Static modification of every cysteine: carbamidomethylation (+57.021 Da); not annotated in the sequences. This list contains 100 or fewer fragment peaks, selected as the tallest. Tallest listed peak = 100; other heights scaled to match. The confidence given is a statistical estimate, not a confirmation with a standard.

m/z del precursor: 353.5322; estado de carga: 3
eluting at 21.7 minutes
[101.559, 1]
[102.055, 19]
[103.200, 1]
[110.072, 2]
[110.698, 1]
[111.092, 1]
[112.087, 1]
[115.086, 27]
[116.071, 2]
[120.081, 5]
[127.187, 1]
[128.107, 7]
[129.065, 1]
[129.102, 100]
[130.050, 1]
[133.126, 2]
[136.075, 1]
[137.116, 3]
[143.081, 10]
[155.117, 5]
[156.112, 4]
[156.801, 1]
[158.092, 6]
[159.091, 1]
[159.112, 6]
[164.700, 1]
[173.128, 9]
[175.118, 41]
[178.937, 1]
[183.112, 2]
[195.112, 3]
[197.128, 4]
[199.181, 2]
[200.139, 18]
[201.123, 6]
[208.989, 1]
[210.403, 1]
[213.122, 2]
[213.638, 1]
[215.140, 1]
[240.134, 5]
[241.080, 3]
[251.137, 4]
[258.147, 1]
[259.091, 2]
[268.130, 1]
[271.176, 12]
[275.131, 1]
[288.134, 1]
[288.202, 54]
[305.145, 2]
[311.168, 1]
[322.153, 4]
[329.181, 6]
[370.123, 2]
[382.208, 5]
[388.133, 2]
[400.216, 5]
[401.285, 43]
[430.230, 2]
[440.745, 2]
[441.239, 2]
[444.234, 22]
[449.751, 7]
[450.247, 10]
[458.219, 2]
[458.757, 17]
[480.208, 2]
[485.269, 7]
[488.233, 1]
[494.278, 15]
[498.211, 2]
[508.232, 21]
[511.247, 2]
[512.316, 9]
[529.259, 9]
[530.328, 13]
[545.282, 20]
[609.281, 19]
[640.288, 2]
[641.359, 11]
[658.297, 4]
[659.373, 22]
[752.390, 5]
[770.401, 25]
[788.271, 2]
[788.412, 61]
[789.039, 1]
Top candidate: AAKEEELLR
P(correct): 99%
Modified residues: none; Precursor mass error: -1.9 ppm; Matched intensity: 61%; Bonds covered: 8 of 8
Peak identities:
| m/z | ion |
|---|---|
| 175.118 | y1 |
| 288.202 | y2 |
| 401.285 | y3 |
| 530.328 | y4 |
| 659.373 | y5 |
| 788.412 | y6 |
| 458.757 | y7 2+ |
| 494.278 | y8 2+ |
| 143.081 | b2 |
| 271.176 | b3 |
| 400.216 | b4 |
| 529.259 | b5 |
| 658.297 | b6 |
| 158.092 | y1-NH3 |
| 512.316 | y4-H2O |
| 641.359 | y5-H2O |
| 770.401 | y6-H2O |
| 449.751 | y7-H2O 2+ |
| 450.247 | y7-NH3 2+ |
| 485.269 | y8-H2O 2+ |
| 382.208 | b4-H2O |
| 511.247 | b5-H2O |
| 640.288 | b6-H2O |
| 115.086 | a2 |
| 200.139 | int. AK |
| 241.080 | int. EE-H2O |
| 259.091 | int. EE |
| 311.168 | int. AKE-H2O |
| 329.181 | int. AKE |
| 370.123 | int. EEE-H2O |
| 388.133 | int. EEE |
| 102.055 | immonium E |
| 112.087 | immonium R-NH3 |

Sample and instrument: The analysed material came from Homo sapiens. Recorded for this sample: extract: whole proteome; method: triplex SILAC (light/medium/heavy), basic reversed-phase fractionation, Q Exactive; silac mix: light lenalidomide 1 uM, medium lenalidomide 10 uM, heavy DMSO; fraction: 06. Digest: trypsin. Acquired with HCD fragmentation.